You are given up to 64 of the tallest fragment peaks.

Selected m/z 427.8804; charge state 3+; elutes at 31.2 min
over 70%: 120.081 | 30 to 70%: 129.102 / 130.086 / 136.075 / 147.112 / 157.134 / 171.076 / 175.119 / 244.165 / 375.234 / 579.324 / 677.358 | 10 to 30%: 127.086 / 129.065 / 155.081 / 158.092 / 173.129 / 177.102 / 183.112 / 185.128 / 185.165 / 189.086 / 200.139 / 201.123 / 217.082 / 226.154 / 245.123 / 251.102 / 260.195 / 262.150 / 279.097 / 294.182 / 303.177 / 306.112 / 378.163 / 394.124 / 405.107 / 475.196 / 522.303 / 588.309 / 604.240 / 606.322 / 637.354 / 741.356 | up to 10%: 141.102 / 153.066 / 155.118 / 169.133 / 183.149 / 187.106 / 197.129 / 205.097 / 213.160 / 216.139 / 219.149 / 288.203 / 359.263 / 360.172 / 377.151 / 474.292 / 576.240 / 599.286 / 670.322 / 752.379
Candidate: KAC[Carbamidomethyl]DEVGFISR - 99%
Formula: C54H88N16O18S
Intensity explained: 32%
Bonds covered: 9 of 10
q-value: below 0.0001
Taxon: Proteus mirabilis
Order not shown by the fragments: K1-A2
Peak assignments: [(175.12, "y1+"), (262.15, "y2+"), (375.23, "y3+"), (522.30, "y4+"), (579.32, "y5+"), (200.14, "b2+"), (360.17, "b3+"), (475.20, "b4+"), (604.24, "b5+"), (158.09, "y1-NH3+"), (245.12, "y2-NH3+"), (183.11, "b2-NH3+"), (576.24, "a5+"), (405.11, "int. C[Carbamidomethyl]DE"), (120.08, "immonium F")]
Likely co-fragmented peptide: TDYDVIK (2+), giving y1+ 147.11, b2+ 217.08, y2+ 260.20, y3+ 359.26, y4+ 474.29, y5+ 637.35, y6+ 752.38

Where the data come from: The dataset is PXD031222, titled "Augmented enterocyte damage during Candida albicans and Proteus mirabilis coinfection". Species in the dataset: Candida albicans and Proteus mirabilis HI4320. The sample: strain: HI4320; medium: KBM cell culture medium; treatment: none (unconditioned medium); time: 5 h. Digested with trypsin. The experiment used Q Exactive HF as its mass spectrometer.